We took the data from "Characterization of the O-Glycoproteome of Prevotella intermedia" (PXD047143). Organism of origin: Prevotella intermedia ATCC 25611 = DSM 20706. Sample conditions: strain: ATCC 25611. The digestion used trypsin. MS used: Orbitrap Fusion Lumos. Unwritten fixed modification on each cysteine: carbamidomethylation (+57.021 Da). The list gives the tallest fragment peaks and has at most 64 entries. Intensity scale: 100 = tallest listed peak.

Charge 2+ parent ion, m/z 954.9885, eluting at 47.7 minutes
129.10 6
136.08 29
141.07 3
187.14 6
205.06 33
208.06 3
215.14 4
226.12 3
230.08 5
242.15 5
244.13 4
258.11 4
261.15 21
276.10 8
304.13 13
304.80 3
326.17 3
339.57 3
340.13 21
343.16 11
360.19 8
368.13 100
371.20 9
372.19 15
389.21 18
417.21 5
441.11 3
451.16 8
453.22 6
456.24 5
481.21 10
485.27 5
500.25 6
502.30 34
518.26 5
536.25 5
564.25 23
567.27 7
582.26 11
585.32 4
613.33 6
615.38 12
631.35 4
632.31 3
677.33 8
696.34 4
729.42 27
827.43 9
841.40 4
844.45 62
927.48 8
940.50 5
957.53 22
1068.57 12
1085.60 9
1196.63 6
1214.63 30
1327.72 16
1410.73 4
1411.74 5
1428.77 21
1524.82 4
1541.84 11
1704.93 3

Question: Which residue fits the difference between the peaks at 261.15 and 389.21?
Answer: A difference of 128.06 is observed; it matches glutamine (Q), residue mass 128.06.

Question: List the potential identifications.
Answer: {"M[Oxidation]GYLTIEQIN[Deamidated]NILQNK": 0.90, "M[Oxidation]GYLTIEQINN[Deamidated]ILQNK": 0.10}

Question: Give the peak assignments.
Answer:
y2	261.15
y3	389.21
y4	502.30
y5	615.38
y6	729.42
y7	844.45
y8	957.53
y9	1085.60
y10	1214.63
y11	1327.72
y12	1428.77
y13	1541.84
b2	205.06
b3	368.13
b4	481.21
b5	582.26
y1-18	129.10
y2-17	244.13
y3-18	371.20
y3-17	372.19
y4-17	485.27
y7-17	827.43
y8-17	940.50
y9-17	1068.57
y10-18	1196.63
y12-17	1411.74
y13-17	1524.82
b2-64	141.07
b3-64	304.13
b4-64	417.21
b5-64	518.26
b5-18	564.25
b6-64	631.35
b6-18	677.33
a3	340.13
a4	453.22
int LT-28	187.14
int LT	215.14
int N[Deamidated]N	230.08
int QI	242.15
int EQ	258.11
int IN[Deamidated]N	343.16
int IN[Deamidated]NI	456.24
imm Y	136.08

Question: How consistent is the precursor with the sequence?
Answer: The theoretical m/z is 954.9904, which gives an error of -2.0 ppm.

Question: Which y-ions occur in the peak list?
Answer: y2, y3, y4, y5, y6, y7, y8, y9, y10, y11, y12 and y13.